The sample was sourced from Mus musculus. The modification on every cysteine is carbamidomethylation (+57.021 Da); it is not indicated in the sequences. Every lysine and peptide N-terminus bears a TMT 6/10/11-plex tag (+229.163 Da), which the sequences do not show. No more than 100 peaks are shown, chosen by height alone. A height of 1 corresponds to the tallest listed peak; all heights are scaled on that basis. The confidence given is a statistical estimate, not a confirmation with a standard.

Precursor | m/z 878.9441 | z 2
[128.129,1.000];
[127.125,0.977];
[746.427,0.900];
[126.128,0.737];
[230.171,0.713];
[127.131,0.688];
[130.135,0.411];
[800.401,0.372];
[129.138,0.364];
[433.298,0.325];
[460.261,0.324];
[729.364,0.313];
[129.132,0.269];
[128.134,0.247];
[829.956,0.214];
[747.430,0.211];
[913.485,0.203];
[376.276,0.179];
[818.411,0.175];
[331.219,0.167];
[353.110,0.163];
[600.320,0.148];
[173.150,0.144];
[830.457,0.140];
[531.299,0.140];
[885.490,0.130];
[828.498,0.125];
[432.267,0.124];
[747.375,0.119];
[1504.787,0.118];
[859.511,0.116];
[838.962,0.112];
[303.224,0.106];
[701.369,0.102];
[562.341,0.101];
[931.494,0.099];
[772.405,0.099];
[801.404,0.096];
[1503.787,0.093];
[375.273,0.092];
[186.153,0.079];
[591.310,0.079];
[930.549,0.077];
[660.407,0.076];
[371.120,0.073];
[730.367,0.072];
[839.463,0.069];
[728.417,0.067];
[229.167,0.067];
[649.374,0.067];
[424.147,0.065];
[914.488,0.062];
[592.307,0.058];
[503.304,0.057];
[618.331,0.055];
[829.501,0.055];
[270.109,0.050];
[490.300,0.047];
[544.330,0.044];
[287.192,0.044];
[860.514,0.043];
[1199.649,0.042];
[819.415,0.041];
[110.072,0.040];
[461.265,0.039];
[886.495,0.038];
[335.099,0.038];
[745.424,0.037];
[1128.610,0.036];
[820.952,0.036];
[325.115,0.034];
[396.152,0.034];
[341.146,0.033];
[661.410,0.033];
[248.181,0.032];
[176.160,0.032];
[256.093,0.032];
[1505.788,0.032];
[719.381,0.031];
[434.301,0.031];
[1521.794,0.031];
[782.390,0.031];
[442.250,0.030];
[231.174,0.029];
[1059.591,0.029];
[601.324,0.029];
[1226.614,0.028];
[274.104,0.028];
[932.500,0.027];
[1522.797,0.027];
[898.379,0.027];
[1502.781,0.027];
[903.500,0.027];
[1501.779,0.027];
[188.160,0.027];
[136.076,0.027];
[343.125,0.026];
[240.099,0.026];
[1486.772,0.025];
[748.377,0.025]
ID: TEAS[+79.9663]EALPSEGK (high, 99%)
Chemical formula: C66[13C]8H124N15[15N]2O29P
Calculated mass: 1755.8698 Da
Backbone bonds with an ion: 11 of 11
Neutral mass: 1755.874 Da
Residues whose order the peaks leave open: none
Annotation: reporter ion 126.128, reporter ion 127.125, reporter ion 127.131, reporter ion 128.129, reporter ion 128.134, reporter ion 129.132, reporter ion 129.138, reporter ion 130.135, cleaved tag 230.171, cleaved tag M+1 231.174, internal-SEG-H2O 256.093, internal-SEG 274.104, a1 303.224, b1 331.219, y1 376.276, a2 432.267, y2 433.298, y2 M+1 434.301, b2-H2O 442.250, b2 460.261, b2 M+1 461.265, a3 503.304, b3 531.299, y3-H2O 544.330, y3 562.341, b4-H3PO4 600.320, b4-H3PO4 M+1 601.324, y4 649.374, y5-H2O 728.417, b5-H3PO4 729.364, b5-H3PO4 M+1 730.367, y5 746.427, y5 M+1 747.430, b6-H3PO4 800.401, b6-H3PO4 M+1 801.404, precursor-H3PO4 2+ 829.956, precursor-H3PO4 2+ M+1 830.457, y6 859.511, y6 M+1 860.514, b6 898.379, b7-H3PO4 913.485, b7-H3PO4 M+1 914.488, y7 930.549, y8 1059.591, y9-H3PO4 1128.610, y10-H3PO4 1199.649